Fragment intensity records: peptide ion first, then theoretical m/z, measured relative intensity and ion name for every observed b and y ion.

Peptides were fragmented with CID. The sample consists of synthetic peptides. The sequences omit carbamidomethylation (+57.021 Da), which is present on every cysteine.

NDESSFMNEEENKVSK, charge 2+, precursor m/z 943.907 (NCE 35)
333.2133	38	y3
359.1198	45	b3
446.1518	38	b4
461.3082	27	y4
533.1838	33	b5
575.3511	88	y5
604.2848	27	y10(2+)
677.8190	45	y11(2+)
680.2522	51	b6
704.3937	102	y6
721.3350	62	y12(2+)
764.8510	480	y13(2+)
777.8043	23	b13(2+)
811.2927	82	b7
829.3723	436	y14(2+)
833.4363	156	y7
870.8545	89	b15(2+)
886.8858	104	y15(2+)
925.3356	999	b8
962.4789	122	y8
1054.3782	54	b9
1076.5219	340	y9
1183.4208	34	b10
1207.5624	388	y10
1312.4634	38	b11
1354.6307	213	y11
1426.5063	21	b12
1441.6627	145	y12
1528.6948	115	y13
1554.6013	72	b13
1653.6697	237	b14
1657.7374	21	y14
1740.7018	38	b15

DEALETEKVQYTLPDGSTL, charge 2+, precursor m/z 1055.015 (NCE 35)
316.1139	9	b3
377.2031	5	y4
429.1980	10	b4
492.2300	2	y5
508.2508	5	b9(2+)
558.2406	30	b5
572.2800	27	b10(2+)
589.2828	798	y6
659.2883	31	b6
661.3535	6	y12(2+)
702.3668	237	y7
704.3356	5	b12(2+)
760.8776	19	b13(2+)
776.3987	25	y14(2+)
788.3309	51	b7
803.4146	201	y8
809.4039	71	b14(2+)
866.9174	56	b15(2+)
895.4282	58	b16(2+)
897.4620	33	y16(2+)
916.4258	71	b8
932.9806	240	y17(2+)
938.9442	58	b17(2+)
966.4778	307	y9
989.4680	759	b18(2+)
997.5018	259	y18(2+)
1015.4942	205	b9
1094.5364	169	y10
1143.5529	263	b10
1193.6049	53	y11
1306.6161	303	b11
1321.6998	97	y12
1407.6638	221	b12
1450.7424	79	y13
1520.7479	999	b13
1551.7900	42	y14
1617.8007	7	b14
1680.8326	20	y15
1732.8276	18	b15
1876.8811	2	b17

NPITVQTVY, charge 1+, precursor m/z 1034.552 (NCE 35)
325.1870	35	b3
382.1973	5	y3
426.2347	49	b4
510.2558	27	y4
525.3031	79	b5
609.3243	21	y5
653.3617	209	b6
710.3719	21	y6
754.4094	225	b7
823.4560	6	y7
853.4778	999	b8
920.5088	46	y8

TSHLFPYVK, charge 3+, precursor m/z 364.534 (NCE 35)
123.5942	1	y2(2+)
147.1128	34	y1
189.0870	3	b2
205.1259	1	y3(2+)
220.1186	15	b4(2+)
246.1812	59	y2
253.6523	801	y4(2+)
293.6528	375	b5(2+)
326.1459	34	b3
327.1865	62	y5(2+)
342.1792	80	b6(2+)
383.7285	26	y6(2+)
409.2445	154	y3
423.7109	30	b7(2+)
439.2299	61	b4
452.2580	51	y7(2+)
473.2451	135	b8(2+)
495.7740	367	y8(2+)
506.2973	999	y4
586.2984	168	b5
653.3657	12	y5
683.3511	6	b6
766.4498	15	y6
846.4145	4	b7